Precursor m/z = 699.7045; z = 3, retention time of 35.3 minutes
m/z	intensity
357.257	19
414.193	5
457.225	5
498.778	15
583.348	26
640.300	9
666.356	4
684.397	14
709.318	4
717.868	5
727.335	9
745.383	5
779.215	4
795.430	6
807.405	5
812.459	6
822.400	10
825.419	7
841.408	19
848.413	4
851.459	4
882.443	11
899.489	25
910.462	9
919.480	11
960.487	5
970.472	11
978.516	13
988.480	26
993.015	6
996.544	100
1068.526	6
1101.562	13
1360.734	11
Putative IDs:
1. IFFSDKSYLPSQTPEPLK | 0.90
PTMs: none
Chemical formula: C99H149N21O29
Precursor error: +4.1 ppm
Precursor neutral mass: 2096.092 Da
Residues the ladder does not order: I1-S7, P14-E15, P16-K18
Fragment ions:
y3 357.26
y9^2+ 498.78
y5 583.35
int PSQTPE 640.30
y6 684.40
y7-NH3 795.43
b7-H2O 807.41
y7 812.46
b7 825.42
y8 899.49
b16-H2O^2+ 910.46
a8 960.49
b8-H2O 970.47
b8 988.48
y9 996.54
b9 1101.56

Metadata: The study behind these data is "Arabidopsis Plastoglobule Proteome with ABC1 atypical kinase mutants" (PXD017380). The sample derives from Arabidopsis thaliana. Recorded for this sample: strain: Col-0; time: 2.5 weeks growth; medium: soil, 16 hour photoperiod. The proteins underwent trypsin digestion. MS used: Q Exactive.